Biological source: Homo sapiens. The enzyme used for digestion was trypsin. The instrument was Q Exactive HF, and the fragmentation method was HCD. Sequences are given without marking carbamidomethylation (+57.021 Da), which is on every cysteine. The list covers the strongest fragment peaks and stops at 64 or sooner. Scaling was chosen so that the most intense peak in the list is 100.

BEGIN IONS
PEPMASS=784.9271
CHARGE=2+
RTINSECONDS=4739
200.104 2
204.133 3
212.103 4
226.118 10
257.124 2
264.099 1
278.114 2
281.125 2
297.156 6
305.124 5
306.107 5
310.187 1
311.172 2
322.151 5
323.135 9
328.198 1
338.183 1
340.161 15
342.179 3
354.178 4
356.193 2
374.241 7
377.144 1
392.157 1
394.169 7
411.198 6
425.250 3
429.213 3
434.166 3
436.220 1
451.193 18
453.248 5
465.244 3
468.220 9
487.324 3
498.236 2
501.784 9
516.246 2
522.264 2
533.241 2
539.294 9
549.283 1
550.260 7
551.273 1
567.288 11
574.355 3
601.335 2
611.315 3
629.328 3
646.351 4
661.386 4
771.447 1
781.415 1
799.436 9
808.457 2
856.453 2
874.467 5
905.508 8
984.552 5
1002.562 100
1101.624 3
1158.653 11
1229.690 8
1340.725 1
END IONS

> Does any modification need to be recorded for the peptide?
Yes, it carries acetylation on K13.

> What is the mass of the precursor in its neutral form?
Neutral mass = 2 × (m/z − 1.00728) = 1567.840 Da.

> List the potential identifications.
NPQAGVPPFSSLK[Acetyl]GK (98%)

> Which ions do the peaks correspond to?
int QA 200.104, y2 204.133, b2 212.103, int PQ 226.118, int QAG 257.124, int PQA 297.156, b3-H2O 322.151, b3-NH3 323.135, b3 340.161, int PPF 342.179, int PQAG 354.178, int QAGV 356.193, y3 374.241, b4-NH3 394.169, b4 411.198, int PPFS 429.213, b5-NH3 451.193, int PQAGV 453.248, b5 468.220, y4 487.324, y9++ 501.784, int PPFSS 516.246, a6 539.294, b6-H2O 549.283, b6-NH3 550.260, b6 567.288, y5 574.355, int PPFSSL 629.328, y6 661.386, y7 808.457, y8 905.508, y9-H2O 984.552, y9 1002.562, y10 1101.624, y11 1158.653, y12 1229.690, y13-NH3 1340.725

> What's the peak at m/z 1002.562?
m/z 1002.562 = y9; the last 9 residues (PPFSSLKGK), charge 1+.